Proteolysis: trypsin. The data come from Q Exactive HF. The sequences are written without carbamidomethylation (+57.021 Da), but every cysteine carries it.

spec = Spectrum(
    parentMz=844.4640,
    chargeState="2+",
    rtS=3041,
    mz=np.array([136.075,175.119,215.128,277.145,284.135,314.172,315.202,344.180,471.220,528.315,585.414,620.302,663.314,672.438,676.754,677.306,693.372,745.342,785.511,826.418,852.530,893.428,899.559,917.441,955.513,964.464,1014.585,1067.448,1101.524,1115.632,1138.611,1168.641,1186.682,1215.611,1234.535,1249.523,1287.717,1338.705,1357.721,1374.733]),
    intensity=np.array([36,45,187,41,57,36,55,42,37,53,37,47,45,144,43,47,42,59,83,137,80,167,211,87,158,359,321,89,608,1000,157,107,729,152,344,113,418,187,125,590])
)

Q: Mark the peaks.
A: 175.119 (y(1)), 314.172 (b(3)), 585.414 (y(5)), 672.438 (y(6)), 785.511 (y(7)), 899.559 (y(8)), 1014.585 (y(9)), 1115.632 (y(10)), 1168.641 (y(11)-H2O), 1186.682 (y(11)), 1287.717 (y(12)), 1357.721 (y(13)-NH3), 1374.733 (y(13))

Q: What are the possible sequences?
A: VDVSTATDNLSALLIR
Confidence: 99%
Runners-up: none in contention

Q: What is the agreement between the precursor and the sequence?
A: -1.0 ppm, based on a calculated m/z of 844.4649.

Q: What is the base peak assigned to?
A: The signal at m/z 1115.632 corresponds to y(10), namely the last 10 residues (TDNLSALLIR), charge 1+.

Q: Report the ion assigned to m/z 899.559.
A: The signal at m/z 899.559 is annotated y(8): the last 8 residues (NLSALLIR), charge 1+.

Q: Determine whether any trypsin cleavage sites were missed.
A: Missed sites: 0.